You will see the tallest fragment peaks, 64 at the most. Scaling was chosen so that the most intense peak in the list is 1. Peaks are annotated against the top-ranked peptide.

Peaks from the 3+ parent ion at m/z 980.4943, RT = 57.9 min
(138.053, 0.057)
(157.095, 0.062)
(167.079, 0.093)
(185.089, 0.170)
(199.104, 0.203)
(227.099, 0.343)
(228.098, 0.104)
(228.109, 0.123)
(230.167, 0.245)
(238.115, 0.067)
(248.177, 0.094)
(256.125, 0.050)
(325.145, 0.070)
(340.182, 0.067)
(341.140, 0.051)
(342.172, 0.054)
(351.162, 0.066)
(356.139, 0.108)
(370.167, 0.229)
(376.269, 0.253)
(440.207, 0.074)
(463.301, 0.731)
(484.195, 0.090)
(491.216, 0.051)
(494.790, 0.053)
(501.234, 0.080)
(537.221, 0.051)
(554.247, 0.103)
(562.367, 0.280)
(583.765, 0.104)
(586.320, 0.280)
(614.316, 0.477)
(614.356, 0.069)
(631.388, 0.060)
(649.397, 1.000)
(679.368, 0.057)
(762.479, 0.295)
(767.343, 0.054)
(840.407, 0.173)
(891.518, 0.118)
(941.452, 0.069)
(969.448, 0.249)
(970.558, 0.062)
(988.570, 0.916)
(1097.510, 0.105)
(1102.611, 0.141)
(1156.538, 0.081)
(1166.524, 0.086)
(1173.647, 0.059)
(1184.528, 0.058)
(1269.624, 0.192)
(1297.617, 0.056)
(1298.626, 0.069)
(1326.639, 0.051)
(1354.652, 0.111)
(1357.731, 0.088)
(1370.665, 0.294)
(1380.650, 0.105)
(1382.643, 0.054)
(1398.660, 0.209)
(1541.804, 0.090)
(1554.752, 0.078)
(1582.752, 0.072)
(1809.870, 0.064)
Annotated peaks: 157.095 int PS-CO | 167.079 int PS-H2O | 185.089 int PS | 199.104 int TP | 227.099 int PE | 230.167 cleaved tag | 238.115 int PSA-H2O | 256.125 int PSA | 340.182 int LPE | 341.140 int NPE | 356.139 int PEE | 370.167 b3-NH3 | 376.269 y1 | 440.207 int PSPSA | 463.301 y2 | 484.195 int PEEQ | 494.790 y7 2+ | 501.234 b5 | 554.247 int PSPSAN | 562.367 y3 | 583.765 b11-H2O 2+ | 586.320 a6 | 614.316 b6 | 631.388 y4-H2O | 649.397 y4 | 679.368 y11 2+ | 762.479 y5 | 840.407 b8 | 891.518 y6 | 941.452 a9 | 969.448 b9 | 970.558 y7-H2O | 988.570 y7 | 1097.510 b10 | 1102.611 y8 | 1156.538 a11 | 1166.524 b11-H2O | 1173.647 y9 | 1184.528 b11 | 1269.624 a12 | 1297.617 b12 | 1298.626 b12 isotope | 1357.731 y11 | 1370.665 a13 | 1380.650 b13-H2O | 1398.660 b13 | 1541.804 y13 | 1554.752 a15 | 1582.752 b15
Shortlist: {"TREGGLPEEQSLTPSPSANPEISVSK(+229.16)": "high, 99%"}
Mods: a TMT 6/10/11-plex tag on K26
Elemental formula: C122[13C]4H208N33[15N]O46
Monoisotopic mass: 2938.5086 Da
Mass error: -16.2 ppm
Bond coverage: 18 of 25
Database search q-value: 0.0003
From protein: LIM and calponin homology domains-containing protein 1 (Limch1, Q3UH68)
Position in protein: 887-912
Residues the ladder does not order: T1-G5, P7-E8, P14-S15, P16-S17

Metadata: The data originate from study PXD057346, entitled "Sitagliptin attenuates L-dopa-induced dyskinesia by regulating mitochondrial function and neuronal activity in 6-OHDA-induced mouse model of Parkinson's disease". The origin of the sample is Mus musculus. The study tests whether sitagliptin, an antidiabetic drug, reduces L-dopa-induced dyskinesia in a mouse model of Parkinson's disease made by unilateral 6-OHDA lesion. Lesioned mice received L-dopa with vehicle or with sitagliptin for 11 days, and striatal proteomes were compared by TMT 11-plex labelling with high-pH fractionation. Experimental condition: run type: fraction series; material: striatum; mixed conditions: vehicle + L-dopa and sitagliptin + L-dopa; fraction: fraction 03. Enzymatic digestion was performed using trypsin. Run on Orbitrap Exploris 240, fragmented with HCD.